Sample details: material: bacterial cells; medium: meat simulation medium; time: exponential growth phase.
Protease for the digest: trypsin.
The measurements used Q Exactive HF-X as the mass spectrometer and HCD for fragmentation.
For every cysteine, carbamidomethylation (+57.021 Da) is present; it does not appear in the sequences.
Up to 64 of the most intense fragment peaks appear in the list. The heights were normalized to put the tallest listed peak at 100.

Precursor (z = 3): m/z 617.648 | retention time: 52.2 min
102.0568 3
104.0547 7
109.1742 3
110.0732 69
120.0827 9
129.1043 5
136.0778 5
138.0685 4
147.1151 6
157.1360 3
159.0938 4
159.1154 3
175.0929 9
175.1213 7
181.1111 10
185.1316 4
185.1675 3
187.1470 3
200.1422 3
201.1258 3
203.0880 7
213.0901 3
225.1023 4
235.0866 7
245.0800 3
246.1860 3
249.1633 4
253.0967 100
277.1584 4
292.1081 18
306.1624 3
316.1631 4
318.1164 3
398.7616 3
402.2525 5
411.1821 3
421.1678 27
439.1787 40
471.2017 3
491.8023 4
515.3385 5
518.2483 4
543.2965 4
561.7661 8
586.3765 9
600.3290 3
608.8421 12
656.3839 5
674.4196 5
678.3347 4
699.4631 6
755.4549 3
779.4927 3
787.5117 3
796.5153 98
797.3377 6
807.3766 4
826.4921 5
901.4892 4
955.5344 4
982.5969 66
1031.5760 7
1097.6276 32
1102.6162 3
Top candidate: N[+0.9840]HAFPDNVEAVLTGHTK
Est. probability: 98%
Calculated mass: 1849.8959 Da | Share of listed intensity explained: 33% | Backbone bonds with an ion: 9 of 16 | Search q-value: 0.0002 | Protein: D-alanine aminotransferase (dat, A0A1D2L7U6) | Residues: 100-116 | Taxon: Brochothrix thermosphacta | Measured neutral mass: 1849.922 Da | Order not shown by the fragments: N1-H2, A3-F4, P5-N7, T13-T16
Marked peaks:
ion	m/z
Imm-E	102.0568
Imm-H	110.0732
Imm-F	120.0827
y1-H2O	129.1043
y1	147.1151
a2	225.1023
b2-H2O	235.0866
b2	253.0967
b4	471.2017
y5	543.2965
y6	656.3839
y7	755.4549
b7	797.3377
y8	826.4921
y9	955.5344